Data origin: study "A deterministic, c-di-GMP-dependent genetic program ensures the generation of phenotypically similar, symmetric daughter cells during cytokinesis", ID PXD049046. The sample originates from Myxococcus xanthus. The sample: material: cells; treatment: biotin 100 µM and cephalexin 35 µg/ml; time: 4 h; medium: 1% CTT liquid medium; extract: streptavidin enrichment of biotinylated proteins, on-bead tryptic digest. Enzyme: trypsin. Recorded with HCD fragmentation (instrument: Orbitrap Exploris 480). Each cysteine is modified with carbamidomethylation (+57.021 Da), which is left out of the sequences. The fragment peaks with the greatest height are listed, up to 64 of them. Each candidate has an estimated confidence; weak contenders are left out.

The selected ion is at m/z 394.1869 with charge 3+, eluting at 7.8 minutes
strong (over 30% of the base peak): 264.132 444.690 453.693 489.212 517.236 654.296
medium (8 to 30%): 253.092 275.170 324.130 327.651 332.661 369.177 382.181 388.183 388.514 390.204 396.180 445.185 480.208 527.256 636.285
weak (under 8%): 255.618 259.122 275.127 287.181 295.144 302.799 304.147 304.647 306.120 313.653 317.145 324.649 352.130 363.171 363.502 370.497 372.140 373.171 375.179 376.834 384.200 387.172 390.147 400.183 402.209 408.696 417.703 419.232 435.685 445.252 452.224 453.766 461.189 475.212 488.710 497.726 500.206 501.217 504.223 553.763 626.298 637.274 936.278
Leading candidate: RGTSDHHDAKG 99%
PTMs: none; Theoretical neutral mass: 1179.5381 Da; Bond coverage: 6 of 10; Source protein: NADPH-dependent ferric siderophore reductase (BHS09_17895, A0AAE6G0Y7); Taxon: Myxococcus xanthus; Order taken from the database: R1-S4, K10-G11
Ions assigned:
ion	m/z
y3	275.170
y5	527.256
y5^2	264.132
y6^2	332.661
b4	402.209
b5	517.236
b5^2	259.122
b6	654.296
b6^2	327.651
b7^2	396.180
b8^2	453.693
b9^2	489.212
y4-17	373.171
y5-17^2	255.618
y9-18^2	475.212
b4-18	384.200
b5-17	500.206
b6-18	636.285
b6-17	637.274
b7-18^2	387.172
b8-18^2	444.690
b8-17^2	445.185
b9-18^2	480.208
a3	287.181
a6	626.298
precursor-18^3	388.183
precursor-17^3	388.514
internal DH	253.092
internal HDA	324.130
internal HDAK	452.224
internal HHDA	461.189